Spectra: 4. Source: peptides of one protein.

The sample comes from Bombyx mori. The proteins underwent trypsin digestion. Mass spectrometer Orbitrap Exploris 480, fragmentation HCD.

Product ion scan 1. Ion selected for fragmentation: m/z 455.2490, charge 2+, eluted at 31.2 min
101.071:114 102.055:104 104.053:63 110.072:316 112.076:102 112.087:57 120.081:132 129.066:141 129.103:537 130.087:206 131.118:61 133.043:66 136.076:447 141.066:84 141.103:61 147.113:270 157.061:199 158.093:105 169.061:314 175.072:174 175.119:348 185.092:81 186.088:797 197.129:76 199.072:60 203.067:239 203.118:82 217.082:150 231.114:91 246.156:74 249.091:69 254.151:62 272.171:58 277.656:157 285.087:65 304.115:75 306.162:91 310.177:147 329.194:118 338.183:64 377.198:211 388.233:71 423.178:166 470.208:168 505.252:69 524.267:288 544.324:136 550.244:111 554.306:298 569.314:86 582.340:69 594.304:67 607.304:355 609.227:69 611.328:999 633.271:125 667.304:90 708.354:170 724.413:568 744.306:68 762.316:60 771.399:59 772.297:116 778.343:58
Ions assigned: 101.07 is imm(Q); 112.09 is imm(R-17); 158.09 is a2; 169.06 is b2-17; 175.12 is y1; 186.09 is b2; 272.17 is y2; 277.66 is y5^2; 329.19 is y3; 338.18 is b4-18; 554.31 is y5; 594.30 is y6-17; 611.33 is y6; 724.41 is y7
ID: GQIGPQGPR
Assignment confidence: secure

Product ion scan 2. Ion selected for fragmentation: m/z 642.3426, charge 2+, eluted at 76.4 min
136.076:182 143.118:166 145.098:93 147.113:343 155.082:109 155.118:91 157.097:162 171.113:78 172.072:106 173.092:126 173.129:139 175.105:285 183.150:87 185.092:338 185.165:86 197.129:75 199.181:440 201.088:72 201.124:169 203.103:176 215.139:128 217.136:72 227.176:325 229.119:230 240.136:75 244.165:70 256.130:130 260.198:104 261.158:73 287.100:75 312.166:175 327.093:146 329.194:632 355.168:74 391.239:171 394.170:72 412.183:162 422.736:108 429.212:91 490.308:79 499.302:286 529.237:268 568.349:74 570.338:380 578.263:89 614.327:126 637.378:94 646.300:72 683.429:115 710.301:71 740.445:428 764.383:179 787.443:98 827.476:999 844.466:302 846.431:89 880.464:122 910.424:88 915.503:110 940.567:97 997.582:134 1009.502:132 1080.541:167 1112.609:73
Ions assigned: 172.07 is b2; 287.10 is b3; 312.17 is y3-17; 327.09 is b4-17; 329.19 is y3; 499.30 is y5; 570.34 is y6; 683.43 is y7; 740.45 is y8; 827.48 is y9; 940.57 is y10; 997.58 is y11; 1112.61 is y12
ID: GNDGLSGLAGIPGR
Assignment confidence: secure

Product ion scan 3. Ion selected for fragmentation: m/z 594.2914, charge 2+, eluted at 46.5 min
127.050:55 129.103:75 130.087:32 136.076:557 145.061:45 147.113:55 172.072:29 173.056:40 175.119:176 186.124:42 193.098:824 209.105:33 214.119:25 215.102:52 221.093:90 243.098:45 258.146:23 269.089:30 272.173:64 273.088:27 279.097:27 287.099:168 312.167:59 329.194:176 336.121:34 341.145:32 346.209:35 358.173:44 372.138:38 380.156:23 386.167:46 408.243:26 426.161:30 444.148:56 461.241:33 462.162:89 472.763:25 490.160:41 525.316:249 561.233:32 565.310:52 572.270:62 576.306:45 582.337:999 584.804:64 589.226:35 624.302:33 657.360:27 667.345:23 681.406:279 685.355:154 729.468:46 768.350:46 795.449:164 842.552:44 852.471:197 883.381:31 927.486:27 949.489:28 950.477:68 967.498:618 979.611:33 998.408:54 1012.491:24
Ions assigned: 136.08 is imm(Y); 145.06 is internal DG-28; 172.07 is internal GN; 173.06 is internal DG; 175.12 is y1; 186.12 is internal NV-28; 193.10 is a2; 214.12 is internal NV; 221.09 is b2; 272.17 is y2; 279.10 is internal YD; 287.10 is internal DGN; 312.17 is y3-17; 329.19 is y3; 336.12 is b3; 386.17 is internal DGNV; 490.16 is b5-17; 525.32 is y5; 565.31 is y6-17; 582.34 is y6; 589.23 is b6-17; 681.41 is y7; 795.45 is y8; 852.47 is y9; 949.49 is y10-18; 950.48 is y10-17; 967.50 is y10
ID: GYDGNVGPVGPR
Assignment confidence: probable

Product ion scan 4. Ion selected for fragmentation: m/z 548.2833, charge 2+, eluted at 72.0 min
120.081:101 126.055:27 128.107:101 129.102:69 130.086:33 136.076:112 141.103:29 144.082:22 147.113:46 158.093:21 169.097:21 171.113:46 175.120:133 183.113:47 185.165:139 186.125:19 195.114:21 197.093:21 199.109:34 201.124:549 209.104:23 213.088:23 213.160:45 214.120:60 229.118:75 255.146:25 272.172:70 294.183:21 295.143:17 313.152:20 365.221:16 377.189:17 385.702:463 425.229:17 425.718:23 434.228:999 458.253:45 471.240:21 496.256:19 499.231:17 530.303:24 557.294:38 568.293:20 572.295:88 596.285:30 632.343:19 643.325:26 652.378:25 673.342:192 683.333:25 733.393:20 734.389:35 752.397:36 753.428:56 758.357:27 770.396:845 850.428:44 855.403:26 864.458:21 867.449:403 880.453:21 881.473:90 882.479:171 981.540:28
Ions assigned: 158.09 is y1-17; 171.11 is internal PT-28; 175.12 is y1; 195.11 is internal PP; 199.11 is internal PT; 201.12 is a2; 229.12 is b2; 255.15 is y2-17; 272.17 is y2; 295.14 is internal PTN-18; 313.15 is internal PTN; 377.19 is y6-17^2; 385.70 is y6^2; 425.72 is y7-17^2; 434.23 is y7^2; 458.25 is y3; 499.23 is internal PTNW; 572.30 is y4; 596.29 is internal PPTNW; 673.34 is y5; 770.40 is y6; 850.43 is y7-17; 867.45 is y7
ID: DLPPTNWPR
Assignment confidence: secure

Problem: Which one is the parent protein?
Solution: Collagen IV NC1 domain-containing protein (692625, A0A8R2M9X2).